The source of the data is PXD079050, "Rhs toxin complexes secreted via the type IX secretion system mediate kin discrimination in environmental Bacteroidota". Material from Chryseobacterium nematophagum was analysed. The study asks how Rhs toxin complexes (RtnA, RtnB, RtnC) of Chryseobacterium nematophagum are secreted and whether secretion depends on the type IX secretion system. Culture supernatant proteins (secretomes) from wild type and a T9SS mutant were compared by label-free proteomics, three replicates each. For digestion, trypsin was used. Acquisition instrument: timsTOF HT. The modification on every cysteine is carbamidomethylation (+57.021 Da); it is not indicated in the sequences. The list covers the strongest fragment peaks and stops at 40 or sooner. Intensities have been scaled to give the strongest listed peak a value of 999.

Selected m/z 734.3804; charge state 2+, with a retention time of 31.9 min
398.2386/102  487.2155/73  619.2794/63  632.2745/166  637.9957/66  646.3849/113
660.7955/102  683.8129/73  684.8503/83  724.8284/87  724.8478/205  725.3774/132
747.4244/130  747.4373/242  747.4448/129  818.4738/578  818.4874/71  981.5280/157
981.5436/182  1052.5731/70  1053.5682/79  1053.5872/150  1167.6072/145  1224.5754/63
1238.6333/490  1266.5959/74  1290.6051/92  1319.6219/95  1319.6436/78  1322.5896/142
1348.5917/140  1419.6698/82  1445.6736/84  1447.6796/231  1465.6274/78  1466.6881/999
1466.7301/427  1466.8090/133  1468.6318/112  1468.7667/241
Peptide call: TQADAYATTASVIR (high, 99%)
Theoretical neutral mass: 1466.7365 Da
Mass error: +6.6 ppm
Explained intensity: 34%
Backbone bonds with an ion: 7 of 13
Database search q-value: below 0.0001
Precursor neutral mass: 1466.746 Da
Stretches of unproven order: T1-Q2, T9-R14
Labelled peaks:
398.2386/102(n/a)  487.2155/73(b5)  619.2794/63(n/a)  632.2745/166(b6-H2O)  637.9957/66(n/a)  646.3849/113(y6)
660.7955/102(n/a)  683.8129/73(n/a)  684.8503/83(n/a)  724.8284/87(n/a)  724.8478/205(n/a)  725.3774/132(parent-H2O²⁺)
747.4244/130(n/a)  747.4373/242(y7)  747.4448/129(n/a)  818.4738/578(y8)  818.4874/71(n/a)  981.5280/157(n/a)
981.5436/182(y9)  1052.5731/70(y10)  1053.5682/79(y10+i)  1053.5872/150(n/a)  1167.6072/145(y11)  1224.5754/63(n/a)
1238.6333/490(y12)  1266.5959/74(n/a)  1290.6051/92(n/a)  1319.6219/95(n/a)  1319.6436/78(n/a)  1322.5896/142(n/a)
1348.5917/140(n/a)  1419.6698/82(n/a)  1445.6736/84(n/a)  1447.6796/231(n/a)  1465.6274/78(n/a)  1466.6881/999(n/a)
1466.7301/427(n/a)  1466.8090/133(n/a)  1468.6318/112(n/a)  1468.7667/241(n/a)